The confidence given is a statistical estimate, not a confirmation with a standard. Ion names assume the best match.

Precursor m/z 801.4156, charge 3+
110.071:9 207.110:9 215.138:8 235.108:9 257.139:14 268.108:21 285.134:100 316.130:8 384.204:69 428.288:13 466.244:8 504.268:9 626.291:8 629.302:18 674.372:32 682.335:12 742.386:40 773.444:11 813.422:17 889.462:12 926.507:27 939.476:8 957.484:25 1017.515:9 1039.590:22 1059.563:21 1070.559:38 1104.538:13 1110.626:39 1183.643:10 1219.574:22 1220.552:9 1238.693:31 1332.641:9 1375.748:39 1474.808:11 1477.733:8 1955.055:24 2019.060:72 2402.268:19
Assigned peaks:
  466.244 y4
  629.302 y5 +Y
  742.386 y6 +L
  813.422 y7 +A
  926.507 y8 +L
  1039.590 y9 +L
  1110.626 y10 +A
  1238.693 y11 +Q
  1375.748 y12 +H
  1474.808 y13 +V
  2019.060 y18
  1059.563 y19++ +V
  285.134 b2 +FH
  384.204 b3 +V
  682.335 b12++
  1955.055 y18-CH4SO
  257.139 a2
  235.108 internal YA
  316.130 internal PAM[+15.9949]
  110.071 imm H
Top candidate: FHVPAM[+15.9949]QTVHQALLALYAYGR
Conf.: 99%
Molecular formula: C111H168N30O28S | Calculated mass: 2401.2365 Da | Precursor error: -4.8 ppm | Matched intensity: 67% | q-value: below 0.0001 | Stretches of unproven order: F1-H2, P4-T8, A18-R21

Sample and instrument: The sample was sourced from Sus scrofa domesticus. Recorded for this sample: material: spermatozoa. Proteolytic enzyme: trypsin. Analysis was carried out on TripleTOF 5600.